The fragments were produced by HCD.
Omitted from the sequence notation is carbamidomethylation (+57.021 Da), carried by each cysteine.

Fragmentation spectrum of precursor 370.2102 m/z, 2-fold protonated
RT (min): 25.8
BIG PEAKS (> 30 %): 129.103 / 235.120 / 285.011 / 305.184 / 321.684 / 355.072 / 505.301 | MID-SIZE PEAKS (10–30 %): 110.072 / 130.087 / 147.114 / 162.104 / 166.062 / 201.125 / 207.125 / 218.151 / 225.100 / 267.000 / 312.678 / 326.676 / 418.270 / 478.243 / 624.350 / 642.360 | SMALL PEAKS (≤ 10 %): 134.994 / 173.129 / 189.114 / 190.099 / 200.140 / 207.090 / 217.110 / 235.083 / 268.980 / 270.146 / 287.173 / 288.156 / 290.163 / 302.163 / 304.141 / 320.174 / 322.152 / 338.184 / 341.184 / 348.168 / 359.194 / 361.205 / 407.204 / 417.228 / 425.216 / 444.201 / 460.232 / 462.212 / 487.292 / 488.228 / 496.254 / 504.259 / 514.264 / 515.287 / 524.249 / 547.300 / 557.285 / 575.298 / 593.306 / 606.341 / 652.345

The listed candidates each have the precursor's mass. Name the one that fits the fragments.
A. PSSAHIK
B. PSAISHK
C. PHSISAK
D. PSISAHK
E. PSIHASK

Selected: C, PHSISAK.

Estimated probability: 99%
Identified fragments: 110.072 imm(H), 129.103 y1-H2O+, 130.087 y1-NH3+, 147.114 y1+, 200.140 y2-H2O+, 201.125 y2-NH3+, 207.090 int HS-H2O, 207.125 a2+, 217.110 b2-H2O+, 218.151 y2+, 225.100 int HS, 235.120 b2+, 287.173 y3-H2O+, 288.156 y3-NH3+, 304.141 b3-H2O+, 305.184 y3+, 312.678 y6-H2O++, 320.174 int HSI-H2O, 321.684 y6++, 322.152 b3+, 338.184 int HSI, 359.194 int SISA, 361.205 precursor-H2O++, 417.228 b4-H2O+, 418.270 y4+, 425.216 int HSIS, 487.292 y5-H2O+, 504.259 b5-H2O+, 505.301 y5+, 575.298 b6-H2O+, 593.306 b6+, 624.350 y6-H2O+, 642.360 y6+